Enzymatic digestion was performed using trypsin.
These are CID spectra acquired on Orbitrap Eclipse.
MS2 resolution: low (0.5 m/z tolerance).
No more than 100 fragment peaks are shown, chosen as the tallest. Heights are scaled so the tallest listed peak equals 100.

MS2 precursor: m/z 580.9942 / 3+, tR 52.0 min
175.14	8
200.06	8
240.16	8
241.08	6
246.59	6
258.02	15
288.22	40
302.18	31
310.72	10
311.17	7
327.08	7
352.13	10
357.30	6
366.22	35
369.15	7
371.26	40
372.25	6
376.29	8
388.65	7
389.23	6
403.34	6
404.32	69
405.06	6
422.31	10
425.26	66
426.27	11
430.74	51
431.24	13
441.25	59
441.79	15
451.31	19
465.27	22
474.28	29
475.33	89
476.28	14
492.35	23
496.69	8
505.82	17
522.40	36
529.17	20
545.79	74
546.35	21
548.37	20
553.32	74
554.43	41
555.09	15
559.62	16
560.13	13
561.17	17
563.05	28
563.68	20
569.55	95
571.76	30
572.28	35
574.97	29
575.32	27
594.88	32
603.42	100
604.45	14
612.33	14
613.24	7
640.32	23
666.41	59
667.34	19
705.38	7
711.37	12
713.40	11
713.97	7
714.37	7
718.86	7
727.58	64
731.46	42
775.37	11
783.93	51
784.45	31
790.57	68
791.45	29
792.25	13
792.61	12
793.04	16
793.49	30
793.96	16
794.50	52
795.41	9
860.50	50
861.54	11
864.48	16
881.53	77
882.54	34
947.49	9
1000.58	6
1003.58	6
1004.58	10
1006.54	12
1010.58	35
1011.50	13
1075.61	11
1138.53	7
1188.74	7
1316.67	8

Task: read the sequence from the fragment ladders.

The precursor at m/z 580.9942 with charge 3+ has a neutral mass of 1739.961 Da.

The y ladder begins at 19.018 (water plus a proton) and is read from the C-terminus:
y1 175.14: +156.12 = R
y2 288.22: +113.08 = L/I
y3 425.26: +137.04 = H
y4 553.32: +128.06 = Q
y5 666.41: +113.09 = L/I
y6 794.50: +128.09 = Q
y7 881.53: +87.03 = S
y8 1010.58: +129.05 = E
y9 1138.53: +127.95 = Q
What is left from the last y ion to MH+: 602.44 = residues left unassigned

b series from the N-terminal end, starting value H+ (1.007):
b1 404.32: +403.31 = V with the terminal +304.21
b2 475.33: +71.01 = A
b3 603.42: +128.09 = Q
b4 731.46: +128.04 = Q
b5 860.50: +129.04 = E
b6 947.49: +86.99 = S
b7 1075.61: +128.12 = Q
b8 1188.74: +113.13 = L/I
b9 1316.67: +127.93 = Q
What is left from the last b ion to MH+ less water: 406.29 = residues left unassigned

Matched to [+304.2071]-VAQQESQLQHLR, 1739.960 Da calc. The ladders do not distinguish L from I.

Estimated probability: 0.99
Annotated peaks:
y1 +R 175.14
y2 +L 288.22
y3 +H 425.26
y4 +Q 553.32
y5 +L 666.41
y6 +Q 794.50
y7 +S 881.53
y7++ 441.25
y8 +E 1010.58
y8++ 505.82
y9 +Q 1138.53
b1 +[+304.2071]-V 404.32
b2 +A 475.33
b3 +Q 603.42
b4 +Q 731.46
b5 +E 860.50
b6 +S 947.49
b6++ 474.28
b7 +Q 1075.61
b8 +L 1188.74
b8++ 594.88
b9 +Q 1316.67
b10++ +H 727.58
b11++ +L 783.93
y7-NH3 864.48
y8-H2O++ 496.69
b4-H2O 713.40
b6-H2O++ 465.27
a1 376.29
prec-H2O+++ 574.97
y3 M+1 426.27
b2 M+1 476.28
b3 M+1 604.45
y5 M+1 667.34
y6 M+1 795.41
b5 M+1 861.54
y7 M+1 882.54
y8 M+1 1011.50